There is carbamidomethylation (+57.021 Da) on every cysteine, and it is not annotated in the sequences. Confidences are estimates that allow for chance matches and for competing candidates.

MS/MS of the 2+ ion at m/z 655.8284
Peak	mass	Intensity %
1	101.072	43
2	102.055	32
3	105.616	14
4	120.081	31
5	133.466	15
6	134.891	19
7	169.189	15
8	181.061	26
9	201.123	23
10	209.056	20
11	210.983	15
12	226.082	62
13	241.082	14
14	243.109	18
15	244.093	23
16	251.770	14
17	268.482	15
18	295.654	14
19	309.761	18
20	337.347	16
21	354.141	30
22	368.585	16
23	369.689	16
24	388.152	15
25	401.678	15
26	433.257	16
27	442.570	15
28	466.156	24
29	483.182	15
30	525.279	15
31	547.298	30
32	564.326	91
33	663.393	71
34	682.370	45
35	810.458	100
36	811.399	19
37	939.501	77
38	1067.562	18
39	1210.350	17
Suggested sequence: ENQEFVNFRK
Certainty: 99%
PTMs: none | Formula: C58H87N17O18 | Theoretical neutral mass: 1309.6415 Da | Intensity explained: 62% | Cleavages seen: 5 of 9 | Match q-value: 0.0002 | Protein match: Protein NipSnap homolog 2 (Nipsnap2, O55126) | Taxon: Mus musculus | Measured neutral mass: 1309.642 Da | Order not fixed by the main ion series: E1-N2, N7-K10
Assigned peaks: y4 (564.326), y5 +V (663.393), y6 +F (810.458), y7 +E (939.501), y8 +Q (1067.562), b2 +EN (244.093), y3-NH3 (433.257), y4-NH3 (547.298), y8-H2O++ (525.279), b2-H2O (226.082), b3-H2O (354.141), b4-H2O (483.182), a1 (102.055), internal NQ (243.109), imm(Q) (101.072), imm(F) (120.081)

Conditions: Sample origin: Mus musculus. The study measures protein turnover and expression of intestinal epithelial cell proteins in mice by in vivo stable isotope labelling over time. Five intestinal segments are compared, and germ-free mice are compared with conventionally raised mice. Epithelial cells were lysed in boiling SDS buffer, digested with LysC by FASP and fractionated by SAX into pH fractions. Mucus samples were prepared by FASP with guanidinium chloride. Analysis was by nanoLC-MS/MS on a Q Exactive. Sample details: treatment: germ-free. Ion dissociation was performed by HCD.